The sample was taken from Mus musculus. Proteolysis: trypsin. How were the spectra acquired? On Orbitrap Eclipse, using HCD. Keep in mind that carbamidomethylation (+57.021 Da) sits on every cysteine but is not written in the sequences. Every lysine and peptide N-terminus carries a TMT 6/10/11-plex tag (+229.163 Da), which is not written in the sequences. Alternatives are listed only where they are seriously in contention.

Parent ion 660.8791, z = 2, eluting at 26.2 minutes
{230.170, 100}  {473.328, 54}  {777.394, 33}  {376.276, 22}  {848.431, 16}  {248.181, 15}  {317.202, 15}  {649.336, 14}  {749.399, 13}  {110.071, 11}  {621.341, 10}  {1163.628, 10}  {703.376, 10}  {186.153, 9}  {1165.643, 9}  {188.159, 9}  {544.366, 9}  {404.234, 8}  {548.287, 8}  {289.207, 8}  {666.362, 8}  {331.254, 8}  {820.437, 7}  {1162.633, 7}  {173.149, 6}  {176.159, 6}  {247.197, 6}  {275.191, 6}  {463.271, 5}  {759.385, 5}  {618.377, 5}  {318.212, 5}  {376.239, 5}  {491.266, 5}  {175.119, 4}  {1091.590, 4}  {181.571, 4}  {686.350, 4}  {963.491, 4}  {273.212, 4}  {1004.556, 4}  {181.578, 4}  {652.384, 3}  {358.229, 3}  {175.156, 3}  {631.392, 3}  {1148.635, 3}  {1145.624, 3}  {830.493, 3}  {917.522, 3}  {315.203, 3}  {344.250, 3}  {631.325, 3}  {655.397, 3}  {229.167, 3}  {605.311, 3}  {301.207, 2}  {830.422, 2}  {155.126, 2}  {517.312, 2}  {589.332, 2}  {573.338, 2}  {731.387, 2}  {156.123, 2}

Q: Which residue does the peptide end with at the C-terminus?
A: It is lysine (K).

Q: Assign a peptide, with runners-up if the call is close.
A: SSSGTQAPK (0.99)

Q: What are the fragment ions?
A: intact tag at 230.170; y(2) at 473.328; b(6) at 777.394; y(1) at 376.276; b(7) at 848.431; b(1) at 317.202; b(5) at 649.336; a(6) at 749.399; a(5) at 621.341; y(3) at 544.366; b(2) at 404.234; b(4) at 548.287; a(1) at 289.207; a(7) at 820.437; a(3) at 463.271; b(6)-18 at 759.385; a(2) at 376.239; b(3) at 491.266; y(8) at 1004.556; y(6) at 830.493; y(7) at 917.522; b(5)-18 at 631.325; y(4)-17 at 655.397; b(7)-18 at 830.422

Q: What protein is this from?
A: EG331392 protein (Gm5124, B2RQA0), residues 315 to 323.

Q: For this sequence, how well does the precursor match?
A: The error is -1.1 ppm relative to the theoretical m/z of 660.8798.

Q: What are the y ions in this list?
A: y1, y2, y3, y6, y7 and y8.

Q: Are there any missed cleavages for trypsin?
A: Missed sites: 0.